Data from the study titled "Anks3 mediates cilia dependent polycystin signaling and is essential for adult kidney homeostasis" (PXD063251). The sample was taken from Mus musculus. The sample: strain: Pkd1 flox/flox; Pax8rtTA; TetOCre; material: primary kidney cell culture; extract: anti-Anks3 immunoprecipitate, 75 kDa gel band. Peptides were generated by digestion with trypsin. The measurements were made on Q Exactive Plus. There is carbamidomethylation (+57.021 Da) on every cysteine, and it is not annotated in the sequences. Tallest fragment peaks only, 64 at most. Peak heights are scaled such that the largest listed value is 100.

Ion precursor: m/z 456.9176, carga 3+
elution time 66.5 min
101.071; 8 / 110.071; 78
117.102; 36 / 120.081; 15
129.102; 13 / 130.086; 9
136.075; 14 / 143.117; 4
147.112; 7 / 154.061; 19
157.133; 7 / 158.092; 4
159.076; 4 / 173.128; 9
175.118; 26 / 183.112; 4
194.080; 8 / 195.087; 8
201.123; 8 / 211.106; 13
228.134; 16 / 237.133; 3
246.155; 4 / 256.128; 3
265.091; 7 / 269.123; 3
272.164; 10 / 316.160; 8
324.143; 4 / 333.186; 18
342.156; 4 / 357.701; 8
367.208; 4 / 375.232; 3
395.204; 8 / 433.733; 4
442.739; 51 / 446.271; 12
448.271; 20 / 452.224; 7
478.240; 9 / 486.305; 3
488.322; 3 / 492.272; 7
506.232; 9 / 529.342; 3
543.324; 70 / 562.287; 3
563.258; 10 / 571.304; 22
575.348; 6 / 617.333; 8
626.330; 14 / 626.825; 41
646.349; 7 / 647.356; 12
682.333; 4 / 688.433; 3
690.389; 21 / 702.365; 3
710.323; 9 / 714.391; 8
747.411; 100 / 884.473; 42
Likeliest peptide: VQGTVHGFPISAR
Conf.: high, 99%
Theoretical neutral mass: 1367.7310 Da
Precursor error: -0.0 ppm
Explained intensity: 70%
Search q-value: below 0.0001
Source protein: Ran-binding protein 10 (Ranbp10, Q6VN19)
Location: 237-249
Species: Mus musculus
Annotation: 101.071 (Imm-Q), 110.071 (Imm-H), 120.081 (Imm-F), 158.092 (y1-NH3), 159.076 (internal GT), 173.128 (internal TV-CO), 175.118 (y1), 183.112 (internal TV-H2O), 195.087 (internal HG), 201.123 (internal TV), 211.106 (b2-NH3), 228.134 (b2), 237.133 (internal VH), 246.155 (y2), 272.164 (y5++), 316.160 (y3-NH3), 333.186 (y3), 342.156 (internal HGF), 395.204 (internal GTVH), 433.733 (y8-H2O++), 442.739 (y8++), 446.271 (y4), 492.272 (y9++), 543.324 (y5), 562.287 (b11++), 571.304 (y11++), 626.330 (y12-H2O++), 626.825 (y12-NH3++), 690.389 (y6), 747.411 (y7), 884.473 (y8)